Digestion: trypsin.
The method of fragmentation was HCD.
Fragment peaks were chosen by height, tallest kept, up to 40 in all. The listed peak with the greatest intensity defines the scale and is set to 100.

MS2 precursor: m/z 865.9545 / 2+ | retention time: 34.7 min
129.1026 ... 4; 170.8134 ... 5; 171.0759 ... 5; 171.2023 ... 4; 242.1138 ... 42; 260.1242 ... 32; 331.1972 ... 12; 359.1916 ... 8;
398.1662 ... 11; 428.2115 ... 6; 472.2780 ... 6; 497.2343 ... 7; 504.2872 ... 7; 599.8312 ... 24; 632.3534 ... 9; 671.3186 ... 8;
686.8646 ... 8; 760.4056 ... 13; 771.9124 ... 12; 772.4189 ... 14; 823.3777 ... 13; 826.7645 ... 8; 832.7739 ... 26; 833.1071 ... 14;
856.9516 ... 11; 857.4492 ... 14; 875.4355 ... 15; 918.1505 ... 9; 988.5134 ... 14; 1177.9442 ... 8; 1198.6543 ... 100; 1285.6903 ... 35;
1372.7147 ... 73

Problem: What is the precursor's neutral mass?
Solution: 1729.894 Da, which is the difference m/z − 1.00728 multiplied by 2.

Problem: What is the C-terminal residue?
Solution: Lysine (K)

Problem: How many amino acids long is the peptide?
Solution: Residues: 16.

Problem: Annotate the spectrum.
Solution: 504.2872 = y4, 632.3534 = y5 +Q, 760.4056 = y6 +Q, 875.4355 = y7 +D, 988.5134 = y8 +L, 1198.6543 = y10 +PL, 599.8312 = y10^2+, 1285.6903 = y11 +S, 1372.7147 = y12 +S, 686.8646 = y12^2+, 771.9124 = y14^2+ +AV, 260.1242 = b3 +TSA, 359.1916 = b4 +V, 129.1026 = y1-18, 171.0759 = b2-18, 242.1138 = b3-18, 428.2115 = b5-18, 331.1972 = a4, 856.9516 = precursor-18^2+, 857.4492 = precursor-17^2+, 772.4189 = y14^2+ 13C

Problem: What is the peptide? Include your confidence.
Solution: TSAVSSPLLDQQRNSK (confidence 99%)

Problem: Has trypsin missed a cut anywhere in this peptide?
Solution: Uncut after R13; total 1.

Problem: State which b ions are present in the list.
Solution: b3 and b4.